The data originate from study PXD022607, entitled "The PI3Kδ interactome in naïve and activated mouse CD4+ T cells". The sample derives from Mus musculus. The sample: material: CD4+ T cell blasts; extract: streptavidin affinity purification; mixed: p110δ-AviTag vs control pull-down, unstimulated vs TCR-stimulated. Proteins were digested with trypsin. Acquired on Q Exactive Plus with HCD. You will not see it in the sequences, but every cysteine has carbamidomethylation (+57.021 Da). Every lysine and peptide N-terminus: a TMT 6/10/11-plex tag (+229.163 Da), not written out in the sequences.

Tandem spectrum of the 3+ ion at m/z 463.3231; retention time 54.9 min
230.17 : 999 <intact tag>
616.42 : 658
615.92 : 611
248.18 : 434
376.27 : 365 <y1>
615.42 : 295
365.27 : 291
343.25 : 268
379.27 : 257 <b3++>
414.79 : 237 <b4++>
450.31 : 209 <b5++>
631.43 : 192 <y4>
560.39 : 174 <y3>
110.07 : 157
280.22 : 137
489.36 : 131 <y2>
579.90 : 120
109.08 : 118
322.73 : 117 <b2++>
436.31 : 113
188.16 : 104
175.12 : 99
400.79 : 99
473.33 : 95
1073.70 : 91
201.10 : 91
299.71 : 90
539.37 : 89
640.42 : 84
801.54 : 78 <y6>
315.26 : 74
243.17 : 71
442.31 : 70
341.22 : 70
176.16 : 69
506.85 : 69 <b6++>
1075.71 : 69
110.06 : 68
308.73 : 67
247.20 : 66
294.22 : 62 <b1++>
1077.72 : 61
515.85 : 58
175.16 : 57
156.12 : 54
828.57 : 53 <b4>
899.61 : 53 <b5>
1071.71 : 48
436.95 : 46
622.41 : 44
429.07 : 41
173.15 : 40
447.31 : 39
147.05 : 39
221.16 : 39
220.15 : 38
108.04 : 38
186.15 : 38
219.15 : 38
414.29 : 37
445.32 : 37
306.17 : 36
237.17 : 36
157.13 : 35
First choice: KGLAALK (prob. 99%)
PTMs: only the fixed ones; Elemental formula: C56[13C]12H121N12[15N]3O14; Calculated monoisotopic mass: 1386.9531 Da; Precursor error: -4.1 ppm; Intensity explained: 35%; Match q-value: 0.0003; Species: Mus musculus; Order not fixed by the main ion series: none